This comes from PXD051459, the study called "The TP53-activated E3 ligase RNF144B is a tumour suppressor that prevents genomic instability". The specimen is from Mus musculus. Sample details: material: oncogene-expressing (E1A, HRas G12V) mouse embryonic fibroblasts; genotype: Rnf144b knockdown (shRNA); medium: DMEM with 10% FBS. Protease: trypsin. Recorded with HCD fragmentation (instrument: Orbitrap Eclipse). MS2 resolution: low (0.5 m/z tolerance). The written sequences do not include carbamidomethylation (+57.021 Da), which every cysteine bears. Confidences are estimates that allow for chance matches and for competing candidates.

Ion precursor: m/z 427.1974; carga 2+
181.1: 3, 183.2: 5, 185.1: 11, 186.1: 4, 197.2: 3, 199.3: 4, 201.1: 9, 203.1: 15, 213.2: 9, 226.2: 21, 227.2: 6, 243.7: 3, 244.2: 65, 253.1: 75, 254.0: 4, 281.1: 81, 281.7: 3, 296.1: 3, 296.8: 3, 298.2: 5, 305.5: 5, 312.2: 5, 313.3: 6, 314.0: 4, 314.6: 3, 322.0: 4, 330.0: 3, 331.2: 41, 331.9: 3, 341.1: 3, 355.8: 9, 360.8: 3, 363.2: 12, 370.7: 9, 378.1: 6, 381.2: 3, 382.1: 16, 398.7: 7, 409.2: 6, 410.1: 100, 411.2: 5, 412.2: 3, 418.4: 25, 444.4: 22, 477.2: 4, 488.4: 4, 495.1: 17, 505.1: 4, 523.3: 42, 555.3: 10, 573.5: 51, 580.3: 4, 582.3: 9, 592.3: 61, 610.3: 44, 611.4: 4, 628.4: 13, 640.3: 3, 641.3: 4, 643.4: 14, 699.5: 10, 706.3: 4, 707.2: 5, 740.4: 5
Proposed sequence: SSSSSSSPK 90%
Modified residues: none
Chemical formula: C32H56N10O17
Order taken from the database: none
Fragment annotation: 226.2 is y2-H2O+ | 244.2 is y2+ | 253.1 is y5++ | 313.3 is y3-H2O+ | 331.2 is y3+ | 523.3 is b6+ | 582.3 is a7+ | 592.3 is y6+ | 610.3 is b7+ | 611.4 is b7+ 13C | 707.2 is b8+